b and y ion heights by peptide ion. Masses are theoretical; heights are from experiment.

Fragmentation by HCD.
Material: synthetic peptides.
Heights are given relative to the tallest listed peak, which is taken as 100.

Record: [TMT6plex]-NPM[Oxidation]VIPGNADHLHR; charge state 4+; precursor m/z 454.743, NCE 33
175.119 18% [y1]
281.664 4% [y4²⁺]
312.178 15% [y2]
339.178 1% [y5²⁺]
339.506 7% [y9³⁺]
344.213 51% [b1]
374.696 2% [y6²⁺]
425.262 10% [y3]
431.718 7% [y7²⁺]
441.266 1% [b2]
460.228 18% [y8²⁺]
491.586 1% [y13³⁺]
508.755 100% [y9²⁺]
562.321 25% [y4]
565.297 4% [y10²⁺]
588.301 46% [b3]
677.348 11% [y5]
687.370 37% [b4]
748.385 6% [y6]
800.454 2% [b5]
862.428 4% [y7]
919.449 11% [y8]
1016.502 3% [y9]

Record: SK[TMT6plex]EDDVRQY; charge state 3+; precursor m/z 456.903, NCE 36
182.081 11% [y1]
445.297 100% [b2]
466.241 28% [y3]
565.309 76% [y4]
574.340 10% [b3]
680.336 35% [y5]
795.363 26% [y6]
804.394 10% [b5]
924.406 11% [y7]

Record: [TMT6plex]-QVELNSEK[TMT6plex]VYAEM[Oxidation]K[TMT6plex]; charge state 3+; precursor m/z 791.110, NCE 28
358.229 53% [b1]
376.276 32% [y1]
457.297 32% [b2]
523.311 16% [y2]
586.340 26% [b3]
652.354 11% [y3]
671.894 32% [y7²⁺]
693.903 58% [b8²⁺]
699.424 11% [b4]
723.391 16% [y4]
736.415 5% [y8²⁺]
743.438 100% [b9²⁺]
779.931 5% [y9²⁺]
813.467 11% [b5]
824.969 47% [b10²⁺]
836.953 11% [y10²⁺]
860.488 26% [b11²⁺]
886.454 21% [y5]
893.495 16% [y11²⁺]
925.009 32% [b12²⁺]
958.016 21% [y12²⁺]
985.523 11% [y6]
998.527 5% [b13²⁺]
1007.550 26% [y13²⁺]
1029.541 11% [b7]

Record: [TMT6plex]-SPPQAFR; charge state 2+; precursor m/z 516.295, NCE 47
175.119 100% [y1]
309.672 6% [y5²⁺]
317.202 98% [b1]
322.187 15% [y2]
358.198 6% [y6²⁺]
393.224 15% [y3]
414.255 23% [b2]
511.308 2% [b3]
521.283 10% [y4]
618.336 31% [y5]
639.366 38% [b4]
710.403 14% [b5]
715.389 52% [y6]

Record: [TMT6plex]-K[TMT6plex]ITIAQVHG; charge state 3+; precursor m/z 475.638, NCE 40
213.098 61% [y2]
294.218 7% [b1²⁺]
312.167 3% [y3]
350.760 10% [b2²⁺]
401.284 64% [b3²⁺]
457.826 67% [b4²⁺]
493.344 100% [b5²⁺]
557.373 68% [b6²⁺]
587.428 4% [b1]
606.908 3% [b7²⁺]
700.512 2% [b2]
801.560 4% [b3]
914.644 4% [b4]
985.681 8% [b5]
1113.740 2% [b6]

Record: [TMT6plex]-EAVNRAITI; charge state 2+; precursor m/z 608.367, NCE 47
132.102 12% [y1]
233.150 25% [y2]
359.213 51% [b1]
400.235 39% [b5²⁺]
429.264 2% [y8²⁺]
430.250 100% [b2]
435.753 8% [b6²⁺]
492.295 6% [b7²⁺]
529.318 85% [b3]
542.819 4% [b8²⁺]
573.372 4% [y5]
643.361 34% [b4]
687.415 6% [y6]
786.483 2% [y7]
799.462 5% [b5]
857.520 16% [y8]

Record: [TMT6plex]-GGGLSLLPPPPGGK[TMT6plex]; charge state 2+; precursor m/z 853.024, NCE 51
287.192 10% [b1]
344.213 11% [b2]
376.276 7% [y1]
401.235 48% [b3]
433.297 8% [y2]
490.319 18% [y3]
514.319 64% [b4]
587.371 59% [y4]
601.351 100% [b5]
684.424 43% [y5]
714.435 24% [b6]
781.477 7% [y6]
827.519 4% [b7]

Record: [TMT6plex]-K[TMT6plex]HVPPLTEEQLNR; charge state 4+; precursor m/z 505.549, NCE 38
175.119 9% [y1]
242.167 1% [b2³⁺]
275.190 6% [b3³⁺]
289.162 8% [y2]
294.218 3% [b1²⁺]
307.541 13% [b4³⁺]
362.747 40% [b2²⁺]
402.246 10% [y3]
412.281 100% [b3²⁺]
460.808 10% [b4²⁺]
509.334 1% [b5²⁺]
530.305 12% [y4]
565.876 7% [b6²⁺]
587.428 3% [b1]
659.347 12% [y5]
680.921 2% [b8²⁺]
724.487 6% [b2]
788.390 7% [y6]
823.555 9% [b3]
889.437 6% [y7]

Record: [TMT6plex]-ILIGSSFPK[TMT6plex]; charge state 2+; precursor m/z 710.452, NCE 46
343.254 100% [b1]
376.276 26% [y1]
456.338 65% [b2]
473.328 84% [y2]
569.422 17% [b3]
620.397 6% [y3]
626.444 14% [b4]
707.429 4% [y4]
713.476 13% [b5]
794.461 3% [y5]
800.508 8% [b6]
851.482 7% [y6]
964.567 3% [y7]
1077.651 2% [y8]

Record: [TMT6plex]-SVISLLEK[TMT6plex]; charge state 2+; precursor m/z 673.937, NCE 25
317.202 40% [b1]
376.276 87% [y1]
416.271 72% [b2]
505.318 54% [y2]
529.355 86% [b3]
616.387 39% [b4]
618.402 71% [y3]
729.471 62% [b5]
731.486 37% [y4]
818.518 100% [y5]
842.555 53% [b6]
931.603 76% [y6]
971.597 79% [b7]

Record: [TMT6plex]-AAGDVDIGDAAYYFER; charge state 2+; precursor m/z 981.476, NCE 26
175.119 34% [y1]
301.207 32% [b1]
372.244 20% [b2]
451.230 5% [y3]
544.293 88% [b4]
614.293 8% [y4]
643.361 15% [b5]
758.388 99% [b6]
871.472 24% [b7]
919.431 100% [y7]
928.494 12% [b8]
1034.458 5% [y8]
1043.521 88% [b9]
1114.558 8% [b10]
1185.595 17% [b11]
1204.563 83% [y10]
1319.590 17% [y11]
1348.658 17% [b12]
1418.659 40% [y12]
1511.722 8% [b13]
1590.707 12% [y14]
1661.744 15% [y15]
1787.833 14% [b15]